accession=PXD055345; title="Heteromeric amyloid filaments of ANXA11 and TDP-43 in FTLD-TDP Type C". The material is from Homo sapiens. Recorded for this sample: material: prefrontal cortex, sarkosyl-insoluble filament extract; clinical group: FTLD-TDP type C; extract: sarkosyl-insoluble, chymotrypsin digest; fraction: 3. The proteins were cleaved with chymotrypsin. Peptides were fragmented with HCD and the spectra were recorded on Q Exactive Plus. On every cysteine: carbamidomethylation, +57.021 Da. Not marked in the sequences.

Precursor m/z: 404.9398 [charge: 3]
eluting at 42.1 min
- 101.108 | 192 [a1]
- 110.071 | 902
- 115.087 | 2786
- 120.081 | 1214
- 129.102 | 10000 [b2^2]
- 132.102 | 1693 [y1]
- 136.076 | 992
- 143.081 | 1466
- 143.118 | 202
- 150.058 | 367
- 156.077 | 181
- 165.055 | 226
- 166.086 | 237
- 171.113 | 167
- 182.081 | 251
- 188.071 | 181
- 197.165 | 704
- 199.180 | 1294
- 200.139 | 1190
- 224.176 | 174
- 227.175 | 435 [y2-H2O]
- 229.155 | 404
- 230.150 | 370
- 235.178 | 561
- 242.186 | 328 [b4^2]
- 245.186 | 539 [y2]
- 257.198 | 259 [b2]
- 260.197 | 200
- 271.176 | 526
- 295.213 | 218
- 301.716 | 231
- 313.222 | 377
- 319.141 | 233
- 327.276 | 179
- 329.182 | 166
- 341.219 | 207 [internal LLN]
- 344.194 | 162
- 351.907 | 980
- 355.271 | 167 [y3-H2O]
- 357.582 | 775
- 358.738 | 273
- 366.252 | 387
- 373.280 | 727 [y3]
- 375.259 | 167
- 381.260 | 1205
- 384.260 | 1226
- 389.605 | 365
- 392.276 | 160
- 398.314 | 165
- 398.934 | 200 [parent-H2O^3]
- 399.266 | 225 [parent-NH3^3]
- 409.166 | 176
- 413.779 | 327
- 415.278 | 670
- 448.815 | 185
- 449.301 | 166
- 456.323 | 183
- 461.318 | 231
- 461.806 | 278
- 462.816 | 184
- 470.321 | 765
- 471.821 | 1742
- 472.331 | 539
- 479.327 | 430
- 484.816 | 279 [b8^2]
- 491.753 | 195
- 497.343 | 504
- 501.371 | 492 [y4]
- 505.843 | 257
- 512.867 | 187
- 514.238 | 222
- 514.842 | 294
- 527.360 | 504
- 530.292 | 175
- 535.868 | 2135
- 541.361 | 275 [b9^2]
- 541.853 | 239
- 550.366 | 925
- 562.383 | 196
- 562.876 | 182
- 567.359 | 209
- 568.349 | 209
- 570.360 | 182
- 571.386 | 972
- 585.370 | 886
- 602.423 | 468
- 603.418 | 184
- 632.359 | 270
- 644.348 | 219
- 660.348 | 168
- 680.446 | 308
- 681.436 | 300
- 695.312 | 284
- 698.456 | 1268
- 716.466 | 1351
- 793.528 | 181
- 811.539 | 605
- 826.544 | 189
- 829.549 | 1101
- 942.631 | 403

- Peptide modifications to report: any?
  Modifications to report: none.

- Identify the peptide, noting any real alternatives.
  KKLLNDKKIL (confidence 0.95)
Further peaks fit a co-eluting peptide: KIAAIKKQLLS/3 at m/z 404.94, with 313.222 b3 | 384.260 b4 | 497.343 b5 | 716.466 y6 | 829.549 y7